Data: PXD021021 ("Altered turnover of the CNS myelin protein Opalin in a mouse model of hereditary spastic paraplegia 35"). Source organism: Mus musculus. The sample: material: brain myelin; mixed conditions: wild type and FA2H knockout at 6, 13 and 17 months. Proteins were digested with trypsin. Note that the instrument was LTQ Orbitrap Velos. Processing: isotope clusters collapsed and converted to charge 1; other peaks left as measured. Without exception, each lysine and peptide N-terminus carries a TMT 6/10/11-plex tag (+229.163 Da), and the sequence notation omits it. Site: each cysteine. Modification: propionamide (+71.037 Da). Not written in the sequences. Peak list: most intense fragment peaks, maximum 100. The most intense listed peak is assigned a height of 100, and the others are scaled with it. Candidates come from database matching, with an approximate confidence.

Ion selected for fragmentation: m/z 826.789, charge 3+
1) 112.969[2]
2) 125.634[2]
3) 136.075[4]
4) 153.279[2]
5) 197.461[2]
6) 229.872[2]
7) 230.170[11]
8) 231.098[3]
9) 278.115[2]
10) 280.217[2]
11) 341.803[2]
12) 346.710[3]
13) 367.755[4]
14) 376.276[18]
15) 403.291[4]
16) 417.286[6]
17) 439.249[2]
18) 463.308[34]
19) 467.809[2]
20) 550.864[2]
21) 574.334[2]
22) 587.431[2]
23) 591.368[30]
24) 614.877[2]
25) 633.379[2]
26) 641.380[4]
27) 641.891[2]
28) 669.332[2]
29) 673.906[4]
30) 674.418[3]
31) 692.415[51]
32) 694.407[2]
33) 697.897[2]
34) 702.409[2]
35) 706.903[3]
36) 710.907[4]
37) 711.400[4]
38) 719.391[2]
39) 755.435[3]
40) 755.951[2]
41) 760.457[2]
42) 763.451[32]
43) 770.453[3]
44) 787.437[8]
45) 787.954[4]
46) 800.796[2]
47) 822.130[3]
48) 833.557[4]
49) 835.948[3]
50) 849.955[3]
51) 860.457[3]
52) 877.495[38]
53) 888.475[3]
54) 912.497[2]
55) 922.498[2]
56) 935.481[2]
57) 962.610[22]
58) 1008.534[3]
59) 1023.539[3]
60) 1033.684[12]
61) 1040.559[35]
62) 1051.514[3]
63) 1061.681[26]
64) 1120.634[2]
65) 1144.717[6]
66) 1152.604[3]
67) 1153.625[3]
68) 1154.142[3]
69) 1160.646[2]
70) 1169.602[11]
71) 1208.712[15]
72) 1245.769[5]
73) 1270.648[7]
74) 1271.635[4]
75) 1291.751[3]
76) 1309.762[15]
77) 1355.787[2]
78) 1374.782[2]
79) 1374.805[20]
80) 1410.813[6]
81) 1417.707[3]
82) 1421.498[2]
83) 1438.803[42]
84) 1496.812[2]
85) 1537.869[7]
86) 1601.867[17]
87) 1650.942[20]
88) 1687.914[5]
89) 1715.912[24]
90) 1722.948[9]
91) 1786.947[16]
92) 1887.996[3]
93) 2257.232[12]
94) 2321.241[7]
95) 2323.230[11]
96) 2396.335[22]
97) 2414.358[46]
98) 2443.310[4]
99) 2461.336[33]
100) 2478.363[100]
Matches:
- KFVEVM(ox)TEYNATQSK: 0.99
Elemental formula: C102[13C]12H183N22[15N]3O33S
Calculated monoisotopic mass: 2477.3444 Da
Matched intensity: 69%
Backbone bonds with an ion: 14 of 14
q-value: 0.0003
Protein: Syntaxin-1B (Stx1b, P61264)
Protein positions: 125-139
Residues whose order the peaks leave open: none
Labelled peaks: 136.075 Y immonium; 230.170 cleaved tag; 231.098 internal TE; 278.115 internal YN; 346.710 y4++; 367.755 b2++; 376.276 y1; 417.286 b3++; 439.249 y6++; 463.308 y2; 587.431 b1; 591.368 y3; 692.415 y4; 710.907 b8-H2O++; 763.451 y5; 877.495 y6; 962.610 b4; 1008.534 b13++; 1023.539 y7-NH3; 1033.684 a5; 1040.559 y7; 1061.681 b5; 1144.717 b6-CH4SO; 1169.602 y8; 1208.712 b6; 1245.769 b7-CH4SO; 1270.648 y9; 1291.751 b7-H2O; 1309.762 b7; 1374.805 b8-CH4SO; 1410.813 a8; 1438.803 b8; 1537.869 b9-CH4SO; 1601.867 b9; 1687.914 a10; 1715.912 b10; 1722.948 b11-CH4SO; 1786.947 b11; 1887.996 b12; 2478.363 prec